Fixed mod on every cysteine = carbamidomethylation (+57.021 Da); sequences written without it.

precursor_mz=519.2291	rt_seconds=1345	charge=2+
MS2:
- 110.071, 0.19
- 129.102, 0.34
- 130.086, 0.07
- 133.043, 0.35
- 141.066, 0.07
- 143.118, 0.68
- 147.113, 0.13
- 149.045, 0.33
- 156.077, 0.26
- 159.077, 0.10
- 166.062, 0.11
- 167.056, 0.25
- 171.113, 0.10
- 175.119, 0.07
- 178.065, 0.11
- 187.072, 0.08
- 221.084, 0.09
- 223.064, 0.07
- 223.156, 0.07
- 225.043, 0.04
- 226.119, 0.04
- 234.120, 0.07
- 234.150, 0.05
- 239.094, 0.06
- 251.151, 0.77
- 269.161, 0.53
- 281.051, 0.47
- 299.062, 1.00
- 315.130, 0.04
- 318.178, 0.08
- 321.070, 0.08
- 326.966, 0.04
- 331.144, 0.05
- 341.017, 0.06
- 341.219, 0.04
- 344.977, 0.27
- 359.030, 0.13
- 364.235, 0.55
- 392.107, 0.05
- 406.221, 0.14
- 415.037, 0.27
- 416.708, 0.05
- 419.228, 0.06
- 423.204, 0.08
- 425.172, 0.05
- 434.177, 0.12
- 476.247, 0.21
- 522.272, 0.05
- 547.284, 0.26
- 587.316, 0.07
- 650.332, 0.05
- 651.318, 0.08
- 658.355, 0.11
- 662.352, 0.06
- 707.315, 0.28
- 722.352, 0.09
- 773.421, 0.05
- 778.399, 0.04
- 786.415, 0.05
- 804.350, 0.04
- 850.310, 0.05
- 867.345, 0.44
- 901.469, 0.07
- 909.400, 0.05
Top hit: GICCAGTGNK, 0.99
Theoretical neutral mass: 1036.4430 Da | Mass error: +0.6 ppm | Backbone bonds with an ion: 7 of 9 | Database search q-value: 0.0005 | Organism: Danio rerio | Specificity: one end was not made by the enzyme | Residues the ladder does not order: G1-I2, G8-N9
Labelled peaks: 147.113 y1; 318.178 y3; 419.228 y4; 476.247 y5; 547.284 y6; 707.315 y7; 867.345 y8; 434.177 y8²⁺; 171.113 b2; 331.144 b3; 129.102 y1-H2O; 130.086 y1-NH3; 425.172 y8-H2O²⁺; 143.118 a2; 392.107 CCA internal; 133.043 imm. C(cam)

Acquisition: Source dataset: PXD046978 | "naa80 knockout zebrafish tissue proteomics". Material from Danio rerio was analysed. Zebrafish carrying CRISPR knockout alleles of naa80, the actin N-terminal acetyltransferase, were used to test whether Naa80 acetylates actins in vivo. Skeletal muscle, heart and gut from wild-type, heterozygous and homozygous (two allele) adult fish were analysed by shotgun proteomics to read actin N-terminal acetylation status. Protease used: trypsin. Instrument: Orbitrap Exploris 480; fragmentation: HCD.